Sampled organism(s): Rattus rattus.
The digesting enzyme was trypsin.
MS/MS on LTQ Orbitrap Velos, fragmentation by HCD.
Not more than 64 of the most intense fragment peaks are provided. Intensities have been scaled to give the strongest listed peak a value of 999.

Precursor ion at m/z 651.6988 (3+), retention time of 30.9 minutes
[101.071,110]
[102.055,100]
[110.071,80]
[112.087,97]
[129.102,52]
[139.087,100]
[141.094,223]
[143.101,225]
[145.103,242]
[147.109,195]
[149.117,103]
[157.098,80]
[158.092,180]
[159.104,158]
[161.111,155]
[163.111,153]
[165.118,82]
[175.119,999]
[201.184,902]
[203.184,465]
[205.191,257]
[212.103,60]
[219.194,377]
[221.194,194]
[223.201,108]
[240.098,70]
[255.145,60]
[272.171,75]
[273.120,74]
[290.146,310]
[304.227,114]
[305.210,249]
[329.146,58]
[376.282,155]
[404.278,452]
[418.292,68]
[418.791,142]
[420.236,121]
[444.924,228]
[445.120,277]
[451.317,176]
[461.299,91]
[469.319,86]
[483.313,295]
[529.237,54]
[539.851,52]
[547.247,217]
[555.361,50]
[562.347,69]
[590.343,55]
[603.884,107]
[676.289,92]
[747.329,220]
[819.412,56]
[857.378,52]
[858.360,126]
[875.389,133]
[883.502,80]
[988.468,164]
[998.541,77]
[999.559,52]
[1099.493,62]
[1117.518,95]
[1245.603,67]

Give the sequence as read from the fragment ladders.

Since the precursor at m/z 651.6988 has charge 3+, its neutral mass is 1952.075 Da.

y ladder, read from the C-terminal end, beginning with water plus a proton (19.018):
y1 175.119: +156.101 = R
y2 290.146: +115.027 = D
y4 547.247: +257.101 = a gap that fits A + W, or C(+57.02) + P, or E + Q (order open)
y5 676.289: +129.042 = E
y6 747.329: +71.040 = A
y7 875.389: +128.060 = Q
y8 988.468: +113.079 = L/I
y9 1117.518: +129.050 = E
From: last y ion; to: whole peptide (MH+); difference: 835.56 = a gap that fits K(+304.21) + V, after taking off the terminal +304.21 (order open)

Partial sequence: <gap 835.56>ELQAE<gap 257.101>DR. Leu and Ile weigh the same, so both are written L.

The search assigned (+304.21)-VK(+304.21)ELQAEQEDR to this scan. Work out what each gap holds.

835.56 = (+304.21)-VK(+304.21) (calculated 835.574)
257.101 = QE (calculated 257.101)
Total: 1952.079 Da calculated, 1952.075 Da from the precursor.

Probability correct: 99%
Peak annotations:
imm Q: 101.071
imm E: 102.055
imm R-NH3: 112.087
y1-NH3: 158.092
y1: 175.119
y2-NH3: 273.120
y2: 290.146
whole tag: 305.210
internal QAE: 329.146
a1: 376.282
b1: 404.278
b2++: 418.791
b3++: 483.313
y4-H2O: 529.237
b4++: 539.851
y4: 547.247
b5++: 603.884
y5: 676.289
y6: 747.329
y7-H2O: 857.378
y7-NH3: 858.360
y7: 875.389
y8: 988.468
y9-H2O: 1099.493
y9: 1117.518